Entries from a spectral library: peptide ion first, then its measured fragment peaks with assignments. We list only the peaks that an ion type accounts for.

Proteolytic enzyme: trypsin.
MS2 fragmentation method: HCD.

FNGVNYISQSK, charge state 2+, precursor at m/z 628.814
87.056	4	immonium N
101.071	7	immonium Q
120.081	100	immonium F
129.102	30	y1-18
130.086	4	y1-17
136.076	10	immonium Y
144.077	2	internal NG-28
147.113	9	y1
157.098	2	internal GV
172.072	7	internal NG
216.098	3	internal SQ
234.123	3	a2
234.144	11	y2
245.093	8	b2-17
250.119	6	internal NY-28
262.117	12	b2
271.139	7	internal NGV
278.112	7	internal NY
319.139	11	b3
345.175	5	y3-17
362.201	2	y3
391.197	5	internal NYI
431.223	2	y4-18
449.234	14	y4
562.320	2	y5
725.380	2	y6
839.415	5	y7
995.506	1	y9
Certainty: 90%

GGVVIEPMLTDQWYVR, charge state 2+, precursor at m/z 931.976
175.119	14	y1
214.118	43	b3
274.185	7	y2
285.192	7	a4
313.185	15	b4
751.387	25	y5
1308.631	100	y10
1437.676	15	y11
Certainty: 99%

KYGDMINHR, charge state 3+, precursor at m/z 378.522
84.081	100	immonium K-17
86.097	91	immonium L/I
87.056	6	immonium N
104.053	25	immonium M
110.072	13	immonium H
112.087	5	immonium R-17
136.076	43	immonium Y
156.593	3	y2^2
158.092	6	y1-17
175.119	38	y1
193.096	2	internal YG-28
221.091	3	internal YG
252.110	4	internal NH
295.150	3	y2-17
312.179	10	y2
336.119	12	internal YGD
409.194	11	y3-17
426.221	33	y3
447.187	10	b4-17
464.214	8	b4
522.281	4	y4-17
539.304	10	y4
670.346	5	y5
842.396	6	y7
Certainty: 99%

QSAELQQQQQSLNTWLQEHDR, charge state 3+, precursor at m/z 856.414
188.103	33	a2
198.087	63	b2-18
199.071	17	b2-17
201.087	94	internal AE
201.123	9	internal SL
215.138	10	internal EL-28
216.097	58	b2
225.123	16	internal EL-18
228.134	11	internal LN
242.149	40	internal LQ
243.131	11	internal EL
253.093	10	internal HD
257.124	60	internal QQ
269.123	21	b3-18
270.109	14	b3-17
287.134	21	b3
288.119	39	internal SAE
290.145	36	y2
329.179	12	internal QSL
385.182	21	internal QQQ
398.166	58	b4-18
399.149	65	b4-17
410.176	15	y3-17
416.177	14	b4
427.204	95	y3
511.249	36	b5-18
556.249	60	y4
639.311	39	b6-18
667.280	13	y5-17
684.303	64	y5
780.359	12	y6-17
797.386	100	y6
983.466	57	y7
1084.514	41	y8
1181.534	14	y9-17
1182.546	17	y9-17 iso1
1198.548	72	y9
1398.666	52	y11
Certainty: 99%